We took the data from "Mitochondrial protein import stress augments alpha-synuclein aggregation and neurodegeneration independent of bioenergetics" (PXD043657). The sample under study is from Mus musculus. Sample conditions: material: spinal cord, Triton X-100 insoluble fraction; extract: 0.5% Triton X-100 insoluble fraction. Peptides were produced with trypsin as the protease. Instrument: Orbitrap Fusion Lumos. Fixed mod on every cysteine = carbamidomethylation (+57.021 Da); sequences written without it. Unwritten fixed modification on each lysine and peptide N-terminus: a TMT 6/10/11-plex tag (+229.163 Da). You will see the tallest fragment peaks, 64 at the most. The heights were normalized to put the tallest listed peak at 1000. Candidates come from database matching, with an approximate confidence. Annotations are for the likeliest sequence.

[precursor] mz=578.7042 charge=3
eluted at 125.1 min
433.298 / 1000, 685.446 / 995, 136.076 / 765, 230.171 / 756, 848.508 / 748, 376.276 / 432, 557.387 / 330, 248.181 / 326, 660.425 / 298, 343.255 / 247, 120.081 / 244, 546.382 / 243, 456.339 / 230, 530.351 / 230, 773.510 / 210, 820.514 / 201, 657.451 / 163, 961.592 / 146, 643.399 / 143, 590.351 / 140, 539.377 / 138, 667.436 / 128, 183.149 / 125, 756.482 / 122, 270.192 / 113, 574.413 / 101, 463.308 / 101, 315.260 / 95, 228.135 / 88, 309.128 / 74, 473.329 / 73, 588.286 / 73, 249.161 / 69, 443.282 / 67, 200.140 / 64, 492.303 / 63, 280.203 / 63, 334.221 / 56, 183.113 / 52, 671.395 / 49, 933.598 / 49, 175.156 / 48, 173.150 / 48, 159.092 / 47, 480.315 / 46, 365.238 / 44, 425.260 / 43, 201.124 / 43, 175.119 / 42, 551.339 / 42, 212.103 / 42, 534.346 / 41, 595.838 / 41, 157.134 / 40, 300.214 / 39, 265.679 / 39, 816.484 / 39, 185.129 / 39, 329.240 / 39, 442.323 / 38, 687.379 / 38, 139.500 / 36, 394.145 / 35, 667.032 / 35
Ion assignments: 376.276 -> y1 +K, 433.298 -> y2 +G, 546.382 -> y3 +L, 660.425 -> y4 +N, 773.510 -> y5 +L, 343.255 -> b1 +L, 456.339 -> b2 +L, 557.387 -> b3 +T, 685.446 -> b4 +Q, 848.508 -> b5 +Y, 961.592 -> b6 +I, 643.399 -> y4-17, 756.482 -> y5-17, 539.377 -> b3-18, 667.436 -> b4-18, 315.260 -> a1, 657.451 -> a4, 820.514 -> a5, 933.598 -> a6, 200.140 -> int(LN-28), 228.135 -> int(LN), 136.076 -> Y immonium, 230.171 -> tag ion
Plausible peptides: {"LLTQYILNLGK": "99%"}
Backbone bonds with an ion: 10 of 10 | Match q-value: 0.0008 | Protein match: AP-3 complex subunit beta-1 (Ap3b1, Q9Z1T1) | Protein positions: 554-564 | Measured neutral mass: 1733.091 Da